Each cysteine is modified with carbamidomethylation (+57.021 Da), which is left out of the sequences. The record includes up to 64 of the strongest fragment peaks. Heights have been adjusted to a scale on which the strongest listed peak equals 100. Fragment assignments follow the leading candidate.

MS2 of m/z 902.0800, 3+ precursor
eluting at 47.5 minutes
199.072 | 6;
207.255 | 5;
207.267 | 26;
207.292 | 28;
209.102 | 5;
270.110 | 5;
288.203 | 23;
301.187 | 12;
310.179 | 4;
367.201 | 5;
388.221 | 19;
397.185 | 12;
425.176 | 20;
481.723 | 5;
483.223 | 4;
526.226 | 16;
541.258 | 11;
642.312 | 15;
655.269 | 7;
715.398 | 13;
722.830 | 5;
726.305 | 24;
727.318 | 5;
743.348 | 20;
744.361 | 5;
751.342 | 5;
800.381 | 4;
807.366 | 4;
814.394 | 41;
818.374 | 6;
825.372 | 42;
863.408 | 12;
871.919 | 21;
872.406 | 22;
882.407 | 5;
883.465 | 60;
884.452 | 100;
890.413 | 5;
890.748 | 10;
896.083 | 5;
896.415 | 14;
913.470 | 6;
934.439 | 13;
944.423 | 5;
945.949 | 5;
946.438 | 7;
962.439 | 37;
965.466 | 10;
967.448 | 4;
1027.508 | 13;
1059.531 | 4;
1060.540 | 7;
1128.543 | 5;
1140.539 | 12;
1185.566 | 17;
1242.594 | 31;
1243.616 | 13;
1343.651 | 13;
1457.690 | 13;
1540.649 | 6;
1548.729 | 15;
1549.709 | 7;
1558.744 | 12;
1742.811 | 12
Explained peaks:
310.18 y2
367.20 y3
541.26 y5
642.31 y6
743.35 y7
814.39 y8
913.47 y9
1027.51 y10
1128.54 y11
1185.57 y12
1242.59 y13
1343.65 y14
1457.69 y15
1558.74 y16
1742.81 y18
871.92 y18^2+
1140.54 y23^2+
425.18 b4
526.23 b5
655.27 b6
726.31 b7
825.37 b8
962.44 b9
481.72 b9^2+
896.42 b18^2+
945.95 b19^2+
863.41 y18-NH3^2+
199.07 b2-H2O
270.11 b3-H2O
807.37 b8-H2O
944.42 b9-H2O
722.83 b14-H2O^2+
751.34 b15-H2O^2+
397.19 a4
934.44 a9
896.08 p-H2O^3+
209.10 AH internal
ID: DTAHTEAVHPSTNTGGTNVATTSSGYK (confidence 0.99)
Formula: C111H174N34O45; Calculated mass: 2703.2372 Da; Error: -7.0 ppm; Measured neutral mass: 2703.218 Da; Residues whose order the peaks leave open: D1-H4, P10-S11, Y26-K27

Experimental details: Organism of origin: Homo sapiens. The sample: strain: OVISE; material: cultured cells; genotype: ARID1A mutant with tet-inducible wild-type ARID1A; treatment: doxycycline (ARID1A induction); dose: 1 µg/ml; time: 96 h; medium: RPMI 1640 with 10% fetal calf serum. Protease: trypsin. Fragmentation mode: HCD.